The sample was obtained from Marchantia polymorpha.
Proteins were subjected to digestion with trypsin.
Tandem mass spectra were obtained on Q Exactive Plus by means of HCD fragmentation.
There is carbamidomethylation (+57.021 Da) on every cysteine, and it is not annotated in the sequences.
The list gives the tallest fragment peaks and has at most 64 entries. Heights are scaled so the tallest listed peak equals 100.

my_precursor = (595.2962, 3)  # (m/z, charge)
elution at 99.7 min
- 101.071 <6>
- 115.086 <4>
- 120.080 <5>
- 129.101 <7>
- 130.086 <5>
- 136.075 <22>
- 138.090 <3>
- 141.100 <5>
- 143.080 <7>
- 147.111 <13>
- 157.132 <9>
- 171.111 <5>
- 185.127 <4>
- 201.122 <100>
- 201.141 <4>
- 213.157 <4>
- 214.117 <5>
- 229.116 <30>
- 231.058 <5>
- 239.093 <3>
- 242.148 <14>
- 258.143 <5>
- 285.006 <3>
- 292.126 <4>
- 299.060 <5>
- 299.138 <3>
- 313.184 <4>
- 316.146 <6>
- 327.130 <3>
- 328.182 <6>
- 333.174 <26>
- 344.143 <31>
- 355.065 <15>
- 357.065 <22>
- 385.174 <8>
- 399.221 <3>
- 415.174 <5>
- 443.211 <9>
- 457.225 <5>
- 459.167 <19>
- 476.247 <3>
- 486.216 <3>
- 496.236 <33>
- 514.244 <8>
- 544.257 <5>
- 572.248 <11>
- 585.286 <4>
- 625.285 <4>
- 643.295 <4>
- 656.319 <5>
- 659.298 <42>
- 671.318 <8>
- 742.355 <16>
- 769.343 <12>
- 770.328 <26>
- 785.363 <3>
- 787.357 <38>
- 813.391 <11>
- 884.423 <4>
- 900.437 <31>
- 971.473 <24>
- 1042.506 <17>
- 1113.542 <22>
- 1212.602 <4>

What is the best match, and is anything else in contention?
1. DLDDLVAAALQYYGEK (99%)

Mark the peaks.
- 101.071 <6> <immonium Q>
- 115.086 <4> <internal AA-CO>
- 120.080 <5> <none>
- 129.101 <7> <y1-H2O>
- 130.086 <5> <y1-NH3>
- 136.075 <22> <immonium Y>
- 138.090 <3> <none>
- 141.100 <5> <none>
- 143.080 <7> <internal AA>
- 147.111 <13> <y1>
- 157.132 <9> <internal AL-CO>
- 171.111 <5> <internal VA>
- 185.127 <4> <internal AL>
- 201.122 <100> <a2>
- 201.141 <4> <none>
- 213.157 <4> <internal LV>
- 214.117 <5> <internal AAA>
- 229.116 <30> <b2>
- 231.058 <5> <internal DD>
- 239.093 <3> <none>
- 242.148 <14> <internal LQ>
- 258.143 <5> <y2-H2O>
- 285.006 <3> <none>
- 292.126 <4> <internal QY>
- 299.060 <5> <none>
- 299.138 <3> <internal YY-CO>
- 313.184 <4> <internal ALQ>
- 316.146 <6> <a3>
- 327.130 <3> <internal YY>
- 328.182 <6> <internal DLV>
- 333.174 <26> <y3>
- 344.143 <31> <b3>
- 355.065 <15> <none>
- 357.065 <22> <none>
- 385.174 <8> <y6-H2O 2+>
- 399.221 <3> <internal DLVA>
- 415.174 <5> <none>
- 443.211 <9> <internal DDLV>
- 457.225 <5> <internal LDDL>
- 459.167 <19> <b4>
- 476.247 <3> <internal ALQY>
- 486.216 <3> <none>
- 496.236 <33> <y4>
- 514.244 <8> <none>
- 544.257 <5> <a5>
- 572.248 <11> <b5>
- 585.286 <4> <none>
- 625.285 <4> <none>
- 643.295 <4> <none>
- 656.319 <5> <none>
- 659.298 <42> <y5>
- 671.318 <8> <b6>
- 742.355 <16> <b7>
- 769.343 <12> <y6-H2O>
- 770.328 <26> <y6-NH3>
- 785.363 <3> <none>
- 787.357 <38> <y6>
- 813.391 <11> <b8>
- 884.423 <4> <b9>
- 900.437 <31> <y7>
- 971.473 <24> <y8>
- 1042.506 <17> <y9>
- 1113.542 <22> <y10>
- 1212.602 <4> <none>

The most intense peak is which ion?
The m/z 201.122 peak is a2, meaning the first 2 residues (DL), charge 1+, minus CO.

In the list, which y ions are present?
y1, y3, y4, y5, y6, y7, y8, y9 and y10.

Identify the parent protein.
Thioredoxin domain-containing protein (AXG93_3218s1080, A0A176WJR9), residues 579 to 594 (not unique: other genes encoding it, 1).

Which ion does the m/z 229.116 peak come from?
Ion b2 is the peak at m/z 229.116: the first 2 residues (DL), charge 1+.